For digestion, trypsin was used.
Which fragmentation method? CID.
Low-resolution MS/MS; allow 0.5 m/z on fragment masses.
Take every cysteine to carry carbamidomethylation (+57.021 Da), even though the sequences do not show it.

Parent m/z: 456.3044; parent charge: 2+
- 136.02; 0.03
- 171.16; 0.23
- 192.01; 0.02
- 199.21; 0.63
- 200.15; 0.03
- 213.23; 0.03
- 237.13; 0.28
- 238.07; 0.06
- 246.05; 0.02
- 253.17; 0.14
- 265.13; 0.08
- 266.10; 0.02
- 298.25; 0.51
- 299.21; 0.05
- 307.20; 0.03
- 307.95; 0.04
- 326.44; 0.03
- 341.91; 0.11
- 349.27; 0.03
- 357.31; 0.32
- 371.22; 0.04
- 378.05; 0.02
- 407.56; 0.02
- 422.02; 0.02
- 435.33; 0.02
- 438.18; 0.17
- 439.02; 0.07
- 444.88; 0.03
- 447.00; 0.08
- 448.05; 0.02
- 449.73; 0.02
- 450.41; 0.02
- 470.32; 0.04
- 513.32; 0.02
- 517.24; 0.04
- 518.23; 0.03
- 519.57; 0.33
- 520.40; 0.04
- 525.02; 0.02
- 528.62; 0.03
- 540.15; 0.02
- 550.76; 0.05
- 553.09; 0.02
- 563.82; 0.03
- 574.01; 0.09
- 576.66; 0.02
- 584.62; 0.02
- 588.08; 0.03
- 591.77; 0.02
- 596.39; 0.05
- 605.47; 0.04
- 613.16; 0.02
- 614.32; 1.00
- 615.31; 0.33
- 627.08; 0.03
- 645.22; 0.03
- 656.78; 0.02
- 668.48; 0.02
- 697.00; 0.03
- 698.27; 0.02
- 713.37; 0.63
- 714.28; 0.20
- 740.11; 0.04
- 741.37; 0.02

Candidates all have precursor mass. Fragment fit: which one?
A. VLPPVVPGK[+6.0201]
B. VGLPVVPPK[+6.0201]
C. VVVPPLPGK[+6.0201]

Answer: C (VVVPPLPGK[+6.0201]). Match counts for b and y ions: 5 for A, 1 for B and 9 for C.

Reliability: 0.95
What each peak is:
307.20: y3+
517.24: y5+
614.32: y6+
713.37: y7+
357.31: y7++
199.21: b2+
298.25: b3+
605.47: b6+
136.02: y1-NH3+
741.37: b8-H2O+
171.16: a2+
615.31: y6+ M+1
714.28: y7+ M+1